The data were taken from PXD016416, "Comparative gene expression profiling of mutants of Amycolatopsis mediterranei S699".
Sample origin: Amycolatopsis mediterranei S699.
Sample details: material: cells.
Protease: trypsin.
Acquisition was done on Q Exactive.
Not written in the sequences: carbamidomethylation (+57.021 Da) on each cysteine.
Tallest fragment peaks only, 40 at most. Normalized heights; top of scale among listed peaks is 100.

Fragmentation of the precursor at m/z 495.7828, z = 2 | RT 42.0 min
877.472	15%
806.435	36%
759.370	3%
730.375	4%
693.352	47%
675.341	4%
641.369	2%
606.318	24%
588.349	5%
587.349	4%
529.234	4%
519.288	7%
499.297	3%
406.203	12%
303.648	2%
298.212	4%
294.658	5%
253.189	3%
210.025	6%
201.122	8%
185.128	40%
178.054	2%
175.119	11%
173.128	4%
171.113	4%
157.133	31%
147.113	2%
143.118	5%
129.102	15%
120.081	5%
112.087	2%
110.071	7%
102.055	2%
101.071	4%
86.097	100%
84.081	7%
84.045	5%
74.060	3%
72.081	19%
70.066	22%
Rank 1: IALSSLSSGR
ID confidence: 99%
Modifications: none
Chemical formula: C41H75N13O15
Theoretical neutral mass: 989.5506 Da
Mass error: +0.5 ppm
Intensity explained: 72%
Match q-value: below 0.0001
Source protein: Acyl-CoA dehydrogenase domain-containing protein (RAM_43275, A0A9R0P6I2)
Protein positions: 232-241
Residues the ladder does not order: S7-G9
Fragment assignments: 86.10 is imm L/I; 112.09 is imm R-17; 157.13 is a2; 173.13 is int(LS-28); 175.12 is y1; 185.13 is b2; 201.12 is int(LS); 294.66 is y6-18^2; 298.21 is b3; 406.20 is y4; 519.29 is y5; 606.32 is y6; 675.34 is y7-18; 693.35 is y7; 806.44 is y8; 877.47 is y9